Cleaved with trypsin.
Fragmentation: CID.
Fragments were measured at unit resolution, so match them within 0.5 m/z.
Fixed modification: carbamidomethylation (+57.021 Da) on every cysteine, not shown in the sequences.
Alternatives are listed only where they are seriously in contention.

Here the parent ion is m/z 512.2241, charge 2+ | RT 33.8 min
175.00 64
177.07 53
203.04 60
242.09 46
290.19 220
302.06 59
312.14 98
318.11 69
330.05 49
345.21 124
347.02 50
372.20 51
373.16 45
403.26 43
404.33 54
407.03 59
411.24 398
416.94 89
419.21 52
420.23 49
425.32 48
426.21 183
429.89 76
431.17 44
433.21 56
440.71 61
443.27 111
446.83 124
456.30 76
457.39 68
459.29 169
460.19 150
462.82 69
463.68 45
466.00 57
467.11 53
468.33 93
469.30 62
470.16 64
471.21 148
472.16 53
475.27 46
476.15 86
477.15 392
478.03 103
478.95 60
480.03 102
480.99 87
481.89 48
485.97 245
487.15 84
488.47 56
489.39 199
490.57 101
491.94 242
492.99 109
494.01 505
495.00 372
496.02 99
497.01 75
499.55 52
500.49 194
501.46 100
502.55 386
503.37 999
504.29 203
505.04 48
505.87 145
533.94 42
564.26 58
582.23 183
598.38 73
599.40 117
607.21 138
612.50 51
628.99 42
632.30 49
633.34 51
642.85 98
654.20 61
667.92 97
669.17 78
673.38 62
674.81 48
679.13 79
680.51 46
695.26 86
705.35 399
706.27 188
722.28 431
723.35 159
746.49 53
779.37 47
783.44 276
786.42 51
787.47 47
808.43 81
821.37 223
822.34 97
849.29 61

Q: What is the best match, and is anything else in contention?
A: SDVDM[Oxidation]DGIR, 99%

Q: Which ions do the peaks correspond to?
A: b2 203.04, b3 302.06, y3 345.21, y7²⁺ 411.24, b4 416.94, prec-H2O²⁺ 503.37, b5 564.26, y5 607.21, b6 679.13, y6 722.28, y6 13C 723.35, y7 821.37, y7 13C 822.34, b8 849.29

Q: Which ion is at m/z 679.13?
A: The signal at m/z 679.13 is annotated b6: the first 6 residues (SDVDMD), charge 1+.